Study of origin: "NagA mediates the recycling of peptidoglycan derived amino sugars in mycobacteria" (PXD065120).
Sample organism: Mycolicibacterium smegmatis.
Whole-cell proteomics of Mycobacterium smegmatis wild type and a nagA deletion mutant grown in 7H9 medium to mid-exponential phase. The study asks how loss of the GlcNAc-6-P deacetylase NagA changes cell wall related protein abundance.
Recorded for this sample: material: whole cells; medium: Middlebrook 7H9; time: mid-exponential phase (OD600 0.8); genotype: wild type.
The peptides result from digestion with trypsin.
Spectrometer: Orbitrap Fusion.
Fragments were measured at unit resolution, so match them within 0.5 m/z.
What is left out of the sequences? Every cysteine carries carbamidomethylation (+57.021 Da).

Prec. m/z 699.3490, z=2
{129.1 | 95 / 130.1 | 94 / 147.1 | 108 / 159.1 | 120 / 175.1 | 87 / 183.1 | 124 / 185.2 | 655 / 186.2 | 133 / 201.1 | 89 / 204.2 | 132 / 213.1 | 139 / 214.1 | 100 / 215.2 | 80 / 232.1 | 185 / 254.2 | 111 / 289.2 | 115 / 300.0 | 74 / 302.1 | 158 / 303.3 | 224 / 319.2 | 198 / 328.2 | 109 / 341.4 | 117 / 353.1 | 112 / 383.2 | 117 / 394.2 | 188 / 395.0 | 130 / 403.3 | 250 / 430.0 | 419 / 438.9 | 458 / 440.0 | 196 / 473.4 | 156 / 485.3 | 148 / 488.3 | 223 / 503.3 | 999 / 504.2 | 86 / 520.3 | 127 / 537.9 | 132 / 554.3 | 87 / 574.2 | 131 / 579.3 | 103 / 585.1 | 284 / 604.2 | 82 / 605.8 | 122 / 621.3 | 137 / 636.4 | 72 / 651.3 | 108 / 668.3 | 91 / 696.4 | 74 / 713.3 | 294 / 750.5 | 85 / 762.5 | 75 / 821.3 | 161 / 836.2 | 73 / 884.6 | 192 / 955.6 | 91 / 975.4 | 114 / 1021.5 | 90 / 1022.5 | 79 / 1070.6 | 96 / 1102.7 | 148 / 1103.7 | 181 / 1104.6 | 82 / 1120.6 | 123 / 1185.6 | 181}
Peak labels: 147.1 is y1+ +K, 204.2 is y2+ +G, 319.2 is y3+ +D, 503.3 is y5+ +PS, 713.3 is y7+ +PL, 884.6 is y9+ +GN, 955.6 is y10+ +A, 1070.6 is y11+ +D, 1185.6 is y12+ +D, 213.1 is b2+ +IV, 328.2 is b3+ +D, 129.1 is y1-H2O+, 302.1 is y3-NH3+, 485.3 is y5-H2O+, 696.4 is y7-NH3+, 668.3 is b7-NH3+, 185.2 is a2+, 300.0 is a3+, 504.2 is y5+ 13C
Sequences that fit:
#1 IVDDAGNPLPSDGK - 0.99
Mods: none | Explained intensity: 38% | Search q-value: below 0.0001 | Measured neutral mass: 1396.683 Da | Order taken from the database: I1-V2, G6-N7, P8-L9, P10-S11